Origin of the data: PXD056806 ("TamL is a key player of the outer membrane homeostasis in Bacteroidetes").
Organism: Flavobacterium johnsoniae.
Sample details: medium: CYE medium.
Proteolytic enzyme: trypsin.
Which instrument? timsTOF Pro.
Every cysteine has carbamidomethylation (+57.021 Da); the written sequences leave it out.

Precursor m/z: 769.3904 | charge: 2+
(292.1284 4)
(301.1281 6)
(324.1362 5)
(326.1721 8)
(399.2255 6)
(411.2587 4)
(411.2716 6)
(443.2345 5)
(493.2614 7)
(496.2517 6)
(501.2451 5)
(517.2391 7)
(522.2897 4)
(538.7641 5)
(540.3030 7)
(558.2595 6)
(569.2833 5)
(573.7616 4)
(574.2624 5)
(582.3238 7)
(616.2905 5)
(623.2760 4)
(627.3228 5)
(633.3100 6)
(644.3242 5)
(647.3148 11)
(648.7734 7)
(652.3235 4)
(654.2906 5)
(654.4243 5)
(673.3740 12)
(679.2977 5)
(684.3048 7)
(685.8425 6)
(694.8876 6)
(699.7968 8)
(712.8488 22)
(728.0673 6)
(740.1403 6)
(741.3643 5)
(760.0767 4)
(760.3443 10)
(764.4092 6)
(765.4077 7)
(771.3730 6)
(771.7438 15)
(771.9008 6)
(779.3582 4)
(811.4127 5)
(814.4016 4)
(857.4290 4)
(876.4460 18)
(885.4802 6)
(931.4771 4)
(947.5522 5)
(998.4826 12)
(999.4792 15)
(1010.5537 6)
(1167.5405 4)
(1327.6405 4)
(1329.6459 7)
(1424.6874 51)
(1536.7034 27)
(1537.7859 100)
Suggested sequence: IPDITPYEFLDSK [90%]
Mods: none; Calculated mass: 1536.7712 Da; Matched intensity: 38%; Bond coverage: 4 of 12; Protein match: DUF4350 domain-containing protein (SAMN05444388_10632, A0A1M5PTY6); Protein positions: 65-77; Species: Flavobacterium johnsoniae; Measured neutral mass: 1536.766 Da
Fragment annotation:
mz,ion
998.4826,y(8)
1327.6405,y(11) +DIT
1424.6874,y(12) +P
712.8488,y(12)++
326.1721,b(3) +IPD
540.3030,b(5) +IT
522.2897,b(5)-H2O
1537.7859,p
999.4792,y(8) M+1